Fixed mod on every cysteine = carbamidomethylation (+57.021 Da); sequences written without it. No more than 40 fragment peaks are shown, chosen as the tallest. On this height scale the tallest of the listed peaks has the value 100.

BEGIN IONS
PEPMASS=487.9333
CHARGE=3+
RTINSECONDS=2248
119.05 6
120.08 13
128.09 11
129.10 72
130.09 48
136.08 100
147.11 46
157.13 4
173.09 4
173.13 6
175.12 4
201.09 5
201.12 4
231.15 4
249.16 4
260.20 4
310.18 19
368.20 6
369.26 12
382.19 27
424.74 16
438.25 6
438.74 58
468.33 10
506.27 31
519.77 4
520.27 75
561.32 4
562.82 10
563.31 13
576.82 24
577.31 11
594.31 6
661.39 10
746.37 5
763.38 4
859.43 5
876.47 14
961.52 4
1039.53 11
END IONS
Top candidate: RRESYAIYIYK
Assignment confidence: confident, 99%
Alternatives: nothing close
Mods: none
Calculated mass: 1460.7776 Da
Precursor error: +0.3 ppm
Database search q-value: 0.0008
Precursor neutral mass: 1460.778 Da
Order not fixed by the main ion series: R1-A6
Fragment matches:
147.11 → y(1)
310.18 → y(2)
763.38 → b(6)
382.19 → b(6)++
876.47 → b(7)
438.74 → b(7)++
1039.53 → b(8)
520.27 → b(8)++
576.82 → b(9)++
129.10 → y(1)-H2O
130.09 → y(1)-NH3
136.08 → imm. Y

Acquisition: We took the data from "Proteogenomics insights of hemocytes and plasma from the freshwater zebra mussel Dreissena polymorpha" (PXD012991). Taxonomy: Dreissena polymorpha. Digestion enzyme: trypsin. Instrument of acquisition: Q Exactive.